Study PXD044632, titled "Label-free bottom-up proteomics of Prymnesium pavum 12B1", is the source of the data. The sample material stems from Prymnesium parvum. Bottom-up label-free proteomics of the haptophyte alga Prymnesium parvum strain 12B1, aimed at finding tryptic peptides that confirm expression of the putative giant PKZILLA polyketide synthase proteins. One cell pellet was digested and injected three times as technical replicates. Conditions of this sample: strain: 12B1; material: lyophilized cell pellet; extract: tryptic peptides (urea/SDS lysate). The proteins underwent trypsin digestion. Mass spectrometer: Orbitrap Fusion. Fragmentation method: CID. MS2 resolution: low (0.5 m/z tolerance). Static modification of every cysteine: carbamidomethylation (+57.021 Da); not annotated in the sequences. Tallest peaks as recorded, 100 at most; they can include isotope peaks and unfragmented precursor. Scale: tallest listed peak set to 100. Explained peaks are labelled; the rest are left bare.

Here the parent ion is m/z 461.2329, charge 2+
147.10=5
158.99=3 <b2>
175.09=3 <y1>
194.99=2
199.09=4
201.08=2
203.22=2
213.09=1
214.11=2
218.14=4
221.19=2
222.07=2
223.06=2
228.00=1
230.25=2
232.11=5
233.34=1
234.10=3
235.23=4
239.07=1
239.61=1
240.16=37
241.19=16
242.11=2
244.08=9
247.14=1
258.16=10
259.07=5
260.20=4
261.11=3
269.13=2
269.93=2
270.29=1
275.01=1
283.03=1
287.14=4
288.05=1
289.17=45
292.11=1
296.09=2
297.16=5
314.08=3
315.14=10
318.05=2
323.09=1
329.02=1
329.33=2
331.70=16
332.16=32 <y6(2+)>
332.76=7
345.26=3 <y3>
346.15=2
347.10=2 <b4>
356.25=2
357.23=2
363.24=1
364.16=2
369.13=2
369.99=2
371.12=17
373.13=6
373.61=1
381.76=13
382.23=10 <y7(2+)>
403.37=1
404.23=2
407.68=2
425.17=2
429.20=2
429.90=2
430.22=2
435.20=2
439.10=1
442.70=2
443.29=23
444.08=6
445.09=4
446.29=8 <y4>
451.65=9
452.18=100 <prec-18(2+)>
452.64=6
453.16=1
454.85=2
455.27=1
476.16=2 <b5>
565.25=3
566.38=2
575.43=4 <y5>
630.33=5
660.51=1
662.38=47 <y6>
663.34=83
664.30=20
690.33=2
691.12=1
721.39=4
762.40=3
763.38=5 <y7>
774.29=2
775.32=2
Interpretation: TGTSETLGR
Confidence: firm, 99%
Elemental formula: C36H64N12O16
Error: -5.5 ppm
Matched intensity: 31%
Protein: FAD/NAD(P)-binding domain-containing protein (AB1Y20_016055, A0AB34K2N0)
Position in protein: 350-358
Species: Prymnesium parvum
Order not fixed by the main ion series: T1-G2, L7-G8